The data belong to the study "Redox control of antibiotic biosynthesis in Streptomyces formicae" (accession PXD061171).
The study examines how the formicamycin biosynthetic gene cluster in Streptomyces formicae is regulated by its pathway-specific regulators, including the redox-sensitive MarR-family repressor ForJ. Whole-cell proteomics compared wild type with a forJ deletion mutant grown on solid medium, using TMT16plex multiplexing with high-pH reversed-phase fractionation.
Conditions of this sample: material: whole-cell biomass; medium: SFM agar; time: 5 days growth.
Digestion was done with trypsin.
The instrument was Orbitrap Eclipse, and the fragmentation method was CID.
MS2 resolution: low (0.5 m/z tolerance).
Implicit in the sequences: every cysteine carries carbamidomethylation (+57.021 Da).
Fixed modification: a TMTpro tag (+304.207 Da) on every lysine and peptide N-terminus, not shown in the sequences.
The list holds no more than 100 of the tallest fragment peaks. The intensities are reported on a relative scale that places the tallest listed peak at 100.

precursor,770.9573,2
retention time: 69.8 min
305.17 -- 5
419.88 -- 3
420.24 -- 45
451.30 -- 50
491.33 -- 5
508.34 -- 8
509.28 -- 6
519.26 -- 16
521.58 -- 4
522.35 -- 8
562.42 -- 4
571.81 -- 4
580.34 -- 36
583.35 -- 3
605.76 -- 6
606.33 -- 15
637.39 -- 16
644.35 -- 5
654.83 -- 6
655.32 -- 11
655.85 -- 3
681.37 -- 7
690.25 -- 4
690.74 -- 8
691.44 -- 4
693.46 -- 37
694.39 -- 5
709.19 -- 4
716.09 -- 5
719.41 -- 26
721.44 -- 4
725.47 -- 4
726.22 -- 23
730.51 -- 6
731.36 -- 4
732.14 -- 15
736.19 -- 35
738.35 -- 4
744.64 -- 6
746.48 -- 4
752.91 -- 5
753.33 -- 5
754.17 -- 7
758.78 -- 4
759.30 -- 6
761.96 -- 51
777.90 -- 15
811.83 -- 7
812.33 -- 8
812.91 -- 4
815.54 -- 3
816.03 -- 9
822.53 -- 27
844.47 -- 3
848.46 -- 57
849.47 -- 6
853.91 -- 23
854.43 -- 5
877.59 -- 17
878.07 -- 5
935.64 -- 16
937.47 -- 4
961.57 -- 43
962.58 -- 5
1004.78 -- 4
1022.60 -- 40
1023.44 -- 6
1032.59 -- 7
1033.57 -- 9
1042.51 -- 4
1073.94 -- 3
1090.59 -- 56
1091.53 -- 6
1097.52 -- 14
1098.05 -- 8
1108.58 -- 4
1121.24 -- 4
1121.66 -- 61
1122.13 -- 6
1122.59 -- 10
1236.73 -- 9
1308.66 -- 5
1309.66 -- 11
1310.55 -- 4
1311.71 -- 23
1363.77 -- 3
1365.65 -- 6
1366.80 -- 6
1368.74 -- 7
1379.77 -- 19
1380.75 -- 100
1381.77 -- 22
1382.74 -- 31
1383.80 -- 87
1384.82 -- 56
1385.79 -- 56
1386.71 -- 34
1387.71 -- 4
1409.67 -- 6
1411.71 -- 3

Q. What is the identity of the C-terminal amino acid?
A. K, lysine.

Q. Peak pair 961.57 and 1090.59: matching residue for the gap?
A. That is a gap of 129.02, so it matches glutamate (E) (residue mass 129.04).

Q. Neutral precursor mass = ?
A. 1539.900 Da, i.e. (m/z − 1.00728) × 2.

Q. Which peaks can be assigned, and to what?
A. y1 at 451.30, y2 at 580.34, y3 at 693.46, y4 at 822.53, y5 at 935.64, y6 at 1022.60, y7 at 1121.66, b1 at 420.24, b2 at 519.26, b3 at 606.33, b4 at 719.41, b5 at 848.46, b6 at 961.57, b7 at 1090.59, y2-H2O at 562.42, a2 at 491.33, precursor-H2O²⁺ at 761.96, y3 isotope at 694.39, b5 isotope at 849.47, b6 isotope at 962.58, y6 isotope at 1023.44, b7 isotope at 1091.53

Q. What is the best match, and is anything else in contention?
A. DVSLEIEK (very strong, 99%)

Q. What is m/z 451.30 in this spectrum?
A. Peak m/z 451.30 -> y1: the last residue (K), charge 1+.

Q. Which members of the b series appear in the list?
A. b1, b2, b3, b4, b5, b6 and b7.

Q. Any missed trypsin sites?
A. No.